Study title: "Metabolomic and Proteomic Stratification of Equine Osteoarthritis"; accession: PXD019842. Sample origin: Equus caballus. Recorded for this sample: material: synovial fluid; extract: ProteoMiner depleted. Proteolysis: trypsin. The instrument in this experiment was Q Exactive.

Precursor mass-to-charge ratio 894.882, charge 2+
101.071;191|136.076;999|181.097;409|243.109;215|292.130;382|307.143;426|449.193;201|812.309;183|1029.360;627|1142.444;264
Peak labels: 307.143 y2 +C(+57.02)K, 812.309 y7, 1029.360 y9 +GC(+57.02), 1142.444 y10 +L, 292.130 b2 +YQ, 243.109 internal-QN, 101.071 immonium Q, 136.076 immonium Y
What it could be:
* YQQNILGC(+57.02)TSSDDC(+57.02)K - strong
Modified residues: carbamidomethylation on C8 and carbamidomethylation on C14
Calculated mass: 1787.7454 Da
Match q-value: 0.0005
Measured neutral mass: 1787.749 Da